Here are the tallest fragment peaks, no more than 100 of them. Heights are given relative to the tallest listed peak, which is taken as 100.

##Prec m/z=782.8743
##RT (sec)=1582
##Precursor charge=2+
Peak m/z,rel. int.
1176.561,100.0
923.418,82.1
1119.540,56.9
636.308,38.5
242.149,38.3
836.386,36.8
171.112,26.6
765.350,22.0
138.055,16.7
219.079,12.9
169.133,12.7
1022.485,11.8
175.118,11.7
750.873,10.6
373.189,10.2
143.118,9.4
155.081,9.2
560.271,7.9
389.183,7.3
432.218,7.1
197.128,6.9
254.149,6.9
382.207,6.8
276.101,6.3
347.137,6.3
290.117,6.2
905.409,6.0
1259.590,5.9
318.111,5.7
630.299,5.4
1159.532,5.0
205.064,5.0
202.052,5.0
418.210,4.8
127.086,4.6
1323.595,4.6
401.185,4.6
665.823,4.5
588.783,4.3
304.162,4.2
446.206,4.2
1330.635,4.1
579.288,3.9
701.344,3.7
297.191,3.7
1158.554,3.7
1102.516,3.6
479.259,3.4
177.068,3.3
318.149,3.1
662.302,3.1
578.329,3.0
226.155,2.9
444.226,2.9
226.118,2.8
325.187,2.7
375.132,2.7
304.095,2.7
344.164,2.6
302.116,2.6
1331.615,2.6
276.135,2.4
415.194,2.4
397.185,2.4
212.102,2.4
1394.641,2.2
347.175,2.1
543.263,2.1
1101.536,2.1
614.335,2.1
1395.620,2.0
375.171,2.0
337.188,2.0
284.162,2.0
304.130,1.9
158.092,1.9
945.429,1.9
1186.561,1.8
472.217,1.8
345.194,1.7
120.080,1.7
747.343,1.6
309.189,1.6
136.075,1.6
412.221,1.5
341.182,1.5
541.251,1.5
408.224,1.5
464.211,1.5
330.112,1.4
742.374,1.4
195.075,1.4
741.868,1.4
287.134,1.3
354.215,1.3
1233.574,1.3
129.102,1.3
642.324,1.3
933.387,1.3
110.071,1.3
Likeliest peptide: VAAM(ox)GPVSAEGFQER
Match confidence: 0.99
Could also be: none close
Formula: C66H105N19O23S | Calculated mass: 1563.7351 Da | Source protein: Cytoplasmic 60S subunit biogenesis factor ZNF622 (ZNF622, A0A8P0THT0) | Residues the ladder does not order: V1-A2
Annotated peaks: 1176.561 y_11, 923.418 y_8, 1119.540 y_10, 636.308 y_5, 242.149 b_3, 836.386 y_7, 171.112 b_2, 765.350 y_6, 219.079 int. AM(ox), 169.133 int. PV-28, 1022.485 y_9, 175.118 y_1, 750.873 parent-64^2+, 143.118 a_2, 155.081 int. GP, 560.271 y_10^2+, 389.183 b_4, 432.218 y_3, 197.128 int. PV, 254.149 int. GPV, 382.207 b_5-64, 276.101 int. AM(ox)G, 347.137 int. AAM(ox)G, 290.117 int. AAM(ox), 905.409 y_8-18, 1259.590 y_12-64, 630.299 y_12-64^2+, 1159.532 y_11-17, 205.064 int. M(ox)G, 418.210 a_5, 127.086 int. GP-28, 1323.595 y_12, 401.185 int. M(ox)GPV, 588.783 y_11^2+, 304.162 y_2, 446.206 b_5, 1330.635 y_13-64, 579.288 y_4, 1158.554 y_11-18, 1102.516 y_10-17, 479.259 b_6-64, 177.068 int. M(ox)G-28, 662.302 y_12^2+, 578.329 b_7-64, 325.187 b_4-64, 302.116 int. M(ox)GP, 276.135 int. FQ, 415.194 y_3-17, 1394.641 y_13, 543.263 b_6, 1101.536 y_10-18, 614.335 a_7, 158.092 y_1-17, 120.080 imm F, 747.343 y_6-18, 341.182 int. GPVS, 287.134 y_2-17, 642.324 b_7

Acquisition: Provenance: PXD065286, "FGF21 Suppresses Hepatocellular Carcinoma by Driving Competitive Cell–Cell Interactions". The sample was taken from Canis lupus familiaris. Recorded for this sample: strain: MDCK; material: cells; genotype: FLAG-tagged ASK1 stable expression with tetracycline-inducible Scrib shRNA; extract: biotin switch, anti-FLAG immunoprecipitation of ASK1, trypsin digest. Proteins were digested with trypsin. Instrument used: Q Exactive.